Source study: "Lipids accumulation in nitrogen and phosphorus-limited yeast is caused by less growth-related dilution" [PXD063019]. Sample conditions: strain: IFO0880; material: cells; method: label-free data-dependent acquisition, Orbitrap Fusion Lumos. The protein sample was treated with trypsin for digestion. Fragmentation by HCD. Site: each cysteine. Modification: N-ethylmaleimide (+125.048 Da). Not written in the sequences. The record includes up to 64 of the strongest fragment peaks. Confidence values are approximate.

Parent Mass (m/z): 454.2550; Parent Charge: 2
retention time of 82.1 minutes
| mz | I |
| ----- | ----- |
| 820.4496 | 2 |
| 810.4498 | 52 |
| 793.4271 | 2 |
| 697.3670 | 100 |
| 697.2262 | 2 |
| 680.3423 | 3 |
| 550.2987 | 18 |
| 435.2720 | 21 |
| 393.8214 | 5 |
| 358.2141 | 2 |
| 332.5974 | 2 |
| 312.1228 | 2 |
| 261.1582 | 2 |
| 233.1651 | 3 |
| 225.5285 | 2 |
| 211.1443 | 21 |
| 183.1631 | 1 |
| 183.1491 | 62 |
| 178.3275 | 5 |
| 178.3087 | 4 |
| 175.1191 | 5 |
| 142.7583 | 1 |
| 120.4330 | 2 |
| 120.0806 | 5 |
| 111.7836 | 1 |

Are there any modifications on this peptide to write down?
No, nothing to report.

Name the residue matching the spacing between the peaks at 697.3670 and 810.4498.
Subtraction gives 113.0828, which matches the residue mass of leucine or isoleucine (L/I) (113.0841).

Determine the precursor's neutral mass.
906.495 Da, calculated as (m/z − 1.00728) × 2.

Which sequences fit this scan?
{"PLFDFLR": "fairly high", "PIFDFIR": "very low"}

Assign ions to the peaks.
immonium F: 120.0806
y1: 175.1191
a2: 183.1491
b2: 211.1443
int. LF-CO: 233.1651
int. LF: 261.1582
b3: 358.2141
y3: 435.2720
y4: 550.2987
y5-NH3: 680.3423
y5: 697.3670
y6-NH3: 793.4271
y6: 810.4498